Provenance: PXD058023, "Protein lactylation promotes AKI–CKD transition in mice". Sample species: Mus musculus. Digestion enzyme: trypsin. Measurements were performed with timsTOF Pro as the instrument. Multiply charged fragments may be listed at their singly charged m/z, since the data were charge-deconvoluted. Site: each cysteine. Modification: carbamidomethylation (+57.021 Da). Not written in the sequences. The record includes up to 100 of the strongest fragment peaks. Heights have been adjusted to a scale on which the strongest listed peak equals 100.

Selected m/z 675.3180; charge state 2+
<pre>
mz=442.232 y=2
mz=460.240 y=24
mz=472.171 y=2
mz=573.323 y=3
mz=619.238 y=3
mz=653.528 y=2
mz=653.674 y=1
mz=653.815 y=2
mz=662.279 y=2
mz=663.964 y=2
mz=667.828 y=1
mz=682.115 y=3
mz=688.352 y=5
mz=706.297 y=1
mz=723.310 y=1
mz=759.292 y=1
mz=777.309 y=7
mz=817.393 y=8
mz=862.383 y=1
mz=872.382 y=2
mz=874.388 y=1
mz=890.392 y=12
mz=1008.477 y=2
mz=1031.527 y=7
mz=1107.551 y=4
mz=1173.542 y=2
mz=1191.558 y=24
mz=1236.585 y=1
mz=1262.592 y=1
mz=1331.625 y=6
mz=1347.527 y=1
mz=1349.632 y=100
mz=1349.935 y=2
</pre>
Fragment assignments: precursor at 1349.632, y4 at 460.240, y9 at 1191.558, b7 at 890.392, y7 at 817.393, b6 at 777.309, y8 at 1031.527, y6 at 688.352, y5 at 573.323, internal CK[hydroxyisobutyryl]ED at 619.238, b7-H2O at 872.382, y4-H2O at 442.232, b5 at 662.279, y9-H2O at 1173.542, y10 at 1262.592, b6-H2O at 759.292
Leading candidate: SACK[hydroxyisobutyryl]EDIPSEK (0.90)
Elemental formula: C55H92N14O23S
Calculated mass: 1348.6180 Da
Error: +2.5 ppm
Share of listed intensity explained: 86%
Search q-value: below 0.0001
Order not shown by the fragments: P8-K11